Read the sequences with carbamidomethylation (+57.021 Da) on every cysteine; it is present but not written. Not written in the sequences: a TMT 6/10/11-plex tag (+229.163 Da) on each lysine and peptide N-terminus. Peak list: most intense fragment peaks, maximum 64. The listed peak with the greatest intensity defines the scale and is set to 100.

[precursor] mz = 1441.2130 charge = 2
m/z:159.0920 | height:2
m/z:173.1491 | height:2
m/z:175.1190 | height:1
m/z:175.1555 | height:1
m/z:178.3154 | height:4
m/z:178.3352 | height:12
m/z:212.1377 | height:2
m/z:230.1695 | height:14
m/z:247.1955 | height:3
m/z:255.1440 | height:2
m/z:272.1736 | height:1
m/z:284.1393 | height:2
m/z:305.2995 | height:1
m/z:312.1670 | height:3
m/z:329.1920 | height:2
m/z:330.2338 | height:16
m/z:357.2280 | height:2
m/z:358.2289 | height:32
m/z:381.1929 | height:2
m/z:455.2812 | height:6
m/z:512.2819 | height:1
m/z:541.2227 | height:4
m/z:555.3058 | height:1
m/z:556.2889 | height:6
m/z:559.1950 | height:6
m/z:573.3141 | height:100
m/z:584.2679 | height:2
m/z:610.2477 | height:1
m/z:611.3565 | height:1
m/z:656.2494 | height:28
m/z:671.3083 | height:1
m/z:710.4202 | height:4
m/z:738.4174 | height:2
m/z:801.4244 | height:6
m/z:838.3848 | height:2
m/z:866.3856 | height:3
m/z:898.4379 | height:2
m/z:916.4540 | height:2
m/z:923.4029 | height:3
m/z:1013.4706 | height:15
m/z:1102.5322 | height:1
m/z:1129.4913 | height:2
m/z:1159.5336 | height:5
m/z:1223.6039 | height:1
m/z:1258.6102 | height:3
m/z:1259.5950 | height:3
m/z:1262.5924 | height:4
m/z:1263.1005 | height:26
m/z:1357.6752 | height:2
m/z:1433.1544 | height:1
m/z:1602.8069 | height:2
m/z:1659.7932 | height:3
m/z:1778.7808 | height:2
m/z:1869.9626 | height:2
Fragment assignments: 159.0920 = W immonium, 175.1190 = y1, 230.1695 = intact tag, 255.1440 = y2-NH3, 272.1736 = y2, 284.1393 = internal PW, 312.1670 = y3-NH3, 329.1920 = y3, 330.2338 = a1, 358.2289 = b1, 381.1929 = internal PPW, 455.2812 = b2, 541.2227 = internal PPWC, 556.2889 = y5-NH3, 559.1950 = internal PWCD, 573.3141 = y5, 611.3565 = internal PLGPFV, 656.2494 = internal PPWCD, 671.3083 = y6-NH3, 710.4202 = a4, 738.4174 = b4, 801.4244 = y7, 898.4379 = b5, 916.4540 = y8, 1013.4706 = b6, 1102.5322 = y10, 1159.5336 = y11, 1223.6039 = b8, 1258.6102 = y12, 1262.5924 = y23++, 1357.6752 = y13
Hits:
* QPPWCDPLGPFVVGGEDLDPFGPR (prob. 99%)
Modifications: only the fixed ones; Error: +0.2 ppm; Share of listed intensity explained: 77%; Backbone bonds with an ion: 16 of 23; Protein's organism: Homo sapiens; Precursor neutral mass: 2880.411 Da

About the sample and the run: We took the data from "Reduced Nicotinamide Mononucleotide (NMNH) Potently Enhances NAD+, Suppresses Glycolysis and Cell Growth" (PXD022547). The material is from Homo sapiens. Sample conditions: material: cultured cells. The proteins underwent trypsin digestion. For these measurements the instrument was Orbitrap Fusion Lumos and fragmentation was done by HCD.